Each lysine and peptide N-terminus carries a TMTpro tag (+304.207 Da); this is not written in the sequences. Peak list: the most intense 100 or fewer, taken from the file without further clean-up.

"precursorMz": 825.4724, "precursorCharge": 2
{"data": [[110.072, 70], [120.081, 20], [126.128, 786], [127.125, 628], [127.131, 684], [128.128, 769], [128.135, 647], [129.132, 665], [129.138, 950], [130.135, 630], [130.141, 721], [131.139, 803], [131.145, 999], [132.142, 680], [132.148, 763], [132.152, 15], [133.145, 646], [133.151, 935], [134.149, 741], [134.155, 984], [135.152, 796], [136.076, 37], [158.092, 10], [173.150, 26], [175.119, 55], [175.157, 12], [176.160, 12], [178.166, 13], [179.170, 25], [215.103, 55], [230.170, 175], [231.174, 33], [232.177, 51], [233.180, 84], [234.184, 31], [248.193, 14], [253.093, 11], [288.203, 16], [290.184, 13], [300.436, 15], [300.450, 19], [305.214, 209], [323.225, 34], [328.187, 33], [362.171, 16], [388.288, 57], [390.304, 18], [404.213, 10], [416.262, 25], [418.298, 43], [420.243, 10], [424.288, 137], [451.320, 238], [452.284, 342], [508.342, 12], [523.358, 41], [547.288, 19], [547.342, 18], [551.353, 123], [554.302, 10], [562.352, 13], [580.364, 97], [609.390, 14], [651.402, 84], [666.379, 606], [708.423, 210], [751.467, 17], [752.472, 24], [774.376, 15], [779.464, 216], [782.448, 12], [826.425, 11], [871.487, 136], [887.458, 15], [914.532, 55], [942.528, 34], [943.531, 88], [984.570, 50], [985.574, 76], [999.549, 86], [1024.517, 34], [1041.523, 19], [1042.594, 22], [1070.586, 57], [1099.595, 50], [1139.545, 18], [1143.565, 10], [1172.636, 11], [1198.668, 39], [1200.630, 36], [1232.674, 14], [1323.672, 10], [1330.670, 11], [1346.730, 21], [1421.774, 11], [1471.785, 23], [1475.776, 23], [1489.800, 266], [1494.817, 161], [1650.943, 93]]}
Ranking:
1. FVDLYGAQ(+0.98)K (0.99)
Modified residues: deamidation on Q8
Chemical formula: C65[13C]14H122N12[15N]4O21
Monoisotopic mass: 1648.9322 Da
Intensity explained: 90%
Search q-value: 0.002
Protein match: Trifunctional enzyme subunit alpha, mitochondrial (HADHA, P40939)
Organism: Homo sapiens
Measured neutral mass: 1648.930 Da
Matched peaks:
Imm-F: 120.081
tag reporter: 126.128
tag reporter: 127.125
tag reporter: 127.131
tag reporter: 128.128
tag reporter: 128.135
tag reporter: 129.132
tag reporter: 129.138
tag reporter: 130.135
tag reporter: 130.141
tag reporter: 131.139
tag reporter: 131.145
tag reporter: 132.142
tag reporter: 132.148
tag reporter: 132.152
tag reporter: 133.145
tag reporter: 133.151
tag reporter: 134.149
tag reporter: 134.155
tag reporter: 135.152
Imm-Y: 136.076
int VD: 215.103
intact tag: 305.214
int VDL: 328.187
a1: 424.288
y1: 451.320
b1: 452.284
a2: 523.358
b2: 551.353
y2-H2O: 562.352
y2: 580.364
y3: 651.402
b3: 666.379
y4: 708.423
a4: 751.467
b4: 779.464
y5: 871.487
a5: 914.532
b5: 942.528
y6: 984.570
b6: 999.549
a7: 1042.594
b7: 1070.586
y7: 1099.595
y8: 1198.668

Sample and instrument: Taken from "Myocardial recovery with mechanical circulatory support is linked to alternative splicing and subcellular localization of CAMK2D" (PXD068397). Sample organism: Homo sapiens. Proteins were proteolysed with trypsin. These spectra were measured on Q Exactive HF-X. Multiply charged fragments may be listed at their singly charged m/z, since the data were charge-deconvoluted.